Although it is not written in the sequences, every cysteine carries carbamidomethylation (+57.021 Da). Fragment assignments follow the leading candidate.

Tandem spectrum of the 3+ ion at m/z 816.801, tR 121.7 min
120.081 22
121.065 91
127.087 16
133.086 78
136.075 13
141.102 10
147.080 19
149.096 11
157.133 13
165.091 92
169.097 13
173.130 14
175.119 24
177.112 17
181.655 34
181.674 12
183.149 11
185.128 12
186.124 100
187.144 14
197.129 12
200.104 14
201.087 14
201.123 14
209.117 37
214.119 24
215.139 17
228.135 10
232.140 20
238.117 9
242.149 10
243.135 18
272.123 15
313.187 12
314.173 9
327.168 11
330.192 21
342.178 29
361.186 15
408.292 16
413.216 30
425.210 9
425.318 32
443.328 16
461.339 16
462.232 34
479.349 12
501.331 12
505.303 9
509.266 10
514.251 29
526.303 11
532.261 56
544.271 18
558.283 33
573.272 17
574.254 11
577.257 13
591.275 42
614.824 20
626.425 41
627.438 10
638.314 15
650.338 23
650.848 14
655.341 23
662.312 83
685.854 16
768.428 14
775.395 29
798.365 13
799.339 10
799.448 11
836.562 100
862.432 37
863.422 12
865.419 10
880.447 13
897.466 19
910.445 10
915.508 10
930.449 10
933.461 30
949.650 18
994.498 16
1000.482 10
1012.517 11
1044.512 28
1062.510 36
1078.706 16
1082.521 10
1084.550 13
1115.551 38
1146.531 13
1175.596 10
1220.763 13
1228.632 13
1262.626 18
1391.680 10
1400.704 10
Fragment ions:
187.144	y3^2
626.425	y6
836.562	y8
949.650	y9
1078.706	y10
1220.763	y12
1044.512	b9
1115.551	b10
558.283	b10^2
1228.632	b11
614.824	b11^2
650.338	b12^2
685.854	b13^2
514.251	b9-NH3^2
Top candidate: TRVPCTTLDALAAELPLPVGLLK, 90%
Chemical formula: C110H190N28O32S
Monoisotopic mass: 2447.3822 Da
Explained intensity: 18%
Source protein: Conserved protein (Rv2955c, P95137)
Residues: 216-238
Taxon: Mycobacterium tuberculosis
Neutral mass: 2447.381 Da
Stretches of unproven order: T1-D9, P16-L17, P18-G20, L21-K23

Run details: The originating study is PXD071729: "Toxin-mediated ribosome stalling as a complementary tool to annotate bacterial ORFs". Organism(s): Mycobacterium tuberculosis H37Rv. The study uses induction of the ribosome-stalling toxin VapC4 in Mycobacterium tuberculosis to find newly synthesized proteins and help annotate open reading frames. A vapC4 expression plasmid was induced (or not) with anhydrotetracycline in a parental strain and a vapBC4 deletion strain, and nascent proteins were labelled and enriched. Cleaved with trypsin. The measurements were made on Orbitrap Eclipse.